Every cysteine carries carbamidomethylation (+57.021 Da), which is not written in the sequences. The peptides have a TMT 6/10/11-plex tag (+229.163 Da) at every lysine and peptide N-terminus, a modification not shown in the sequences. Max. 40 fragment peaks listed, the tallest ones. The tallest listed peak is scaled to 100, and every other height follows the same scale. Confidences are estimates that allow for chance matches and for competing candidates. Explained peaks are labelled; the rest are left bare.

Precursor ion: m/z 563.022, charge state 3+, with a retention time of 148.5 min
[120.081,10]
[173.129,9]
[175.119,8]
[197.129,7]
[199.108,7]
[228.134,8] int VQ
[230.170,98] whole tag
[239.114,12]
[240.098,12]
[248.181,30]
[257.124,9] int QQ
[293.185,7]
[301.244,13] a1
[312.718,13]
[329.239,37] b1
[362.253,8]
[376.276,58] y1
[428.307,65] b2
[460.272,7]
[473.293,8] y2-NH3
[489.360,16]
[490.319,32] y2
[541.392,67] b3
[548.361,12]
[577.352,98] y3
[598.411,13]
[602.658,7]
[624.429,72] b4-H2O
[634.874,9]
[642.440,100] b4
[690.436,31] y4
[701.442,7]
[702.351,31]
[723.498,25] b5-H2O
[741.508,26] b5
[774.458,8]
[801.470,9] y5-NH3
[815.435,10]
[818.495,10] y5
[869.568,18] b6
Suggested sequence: VVITVQQLSNK
Estimated confidence: firm, 99%
Close rivals: nothing close
Mods: only the fixed ones | Molecular formula: C70[13C]8H137N17[15N]2O21 | Bonds covered: 10 of 10 | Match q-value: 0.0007 | Species: Homo sapiens | Observed mass: 1686.044 Da

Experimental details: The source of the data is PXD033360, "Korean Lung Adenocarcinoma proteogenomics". Sample: Homo sapiens. enzyme=trypsin. The instrument in this experiment was Q Exactive; ions were fragmented by HCD.